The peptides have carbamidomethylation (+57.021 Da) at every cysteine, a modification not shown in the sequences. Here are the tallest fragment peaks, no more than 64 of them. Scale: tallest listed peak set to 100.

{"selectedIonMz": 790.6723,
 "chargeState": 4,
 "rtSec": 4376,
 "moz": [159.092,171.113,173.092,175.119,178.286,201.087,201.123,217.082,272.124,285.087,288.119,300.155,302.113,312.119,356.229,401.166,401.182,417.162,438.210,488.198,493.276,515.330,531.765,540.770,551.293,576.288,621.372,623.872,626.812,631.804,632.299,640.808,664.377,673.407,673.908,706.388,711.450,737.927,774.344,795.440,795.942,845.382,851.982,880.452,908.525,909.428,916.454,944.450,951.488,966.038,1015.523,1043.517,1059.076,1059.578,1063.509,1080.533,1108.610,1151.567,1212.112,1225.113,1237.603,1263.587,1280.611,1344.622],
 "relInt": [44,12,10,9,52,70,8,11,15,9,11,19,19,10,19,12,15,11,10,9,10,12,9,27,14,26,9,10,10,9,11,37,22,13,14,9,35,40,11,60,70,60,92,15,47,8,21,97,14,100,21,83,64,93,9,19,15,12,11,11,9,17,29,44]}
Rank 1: MVEREEAVVWDILDEVIREHPVLLNR
ID confidence: very strong, 99%
Mods: none; Chemical formula: C140H227N39O42S; Calculated monoisotopic mass: 3158.6547 Da; Mass error: +1.7 ppm; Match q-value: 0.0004; Protein match: DNA-directed RNA polymerase subunit beta' (rpoC, P0A8T8); Residues whose order the peaks leave open: M1-E6, I17-H20, P21-V22, L23-N25
Labelled peaks: 159.092 -> immonium W, 171.113 -> internal AV, 173.092 -> internal EA-CO, 175.119 -> y1, 201.087 -> internal EA, 300.155 -> internal EAV, 302.113 -> internal WD, 356.229 -> y6++, 401.182 -> internal VWD, 515.330 -> y4, 623.872 -> y10++, 673.407 -> y11++, 673.908 -> y11++ M+1, 706.388 -> y17+++, 711.450 -> y6, 737.927 -> y12++, 774.344 -> b6, 795.440 -> y13++, 795.942 -> y13++ M+1, 845.382 -> b7, 851.982 -> y14++, 908.525 -> y15++, 916.454 -> a8, 944.450 -> b8, 966.038 -> y16++, 1015.523 -> a9, 1043.517 -> b9, 1059.076 -> y17++, 1059.578 -> y17++ M+1, 1108.610 -> y18++, 1225.113 -> b20++, 1344.622 -> b11

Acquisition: The sample derives from Escherichia coli. Conditions of this sample: run type: fraction series; strain: K12; material: affinity pull-down eluate from cell lysate; genotype: SPA-tagged nusG; treatment: anti-FLAG pull-down, bait NusG; extract: sulfo-SDA crosslinked tryptic peptides, peptide size exclusion fraction; fraction: SEC fraction 06. Peptides were generated by digestion with trypsin. Acquisition was done on Orbitrap Fusion Lumos.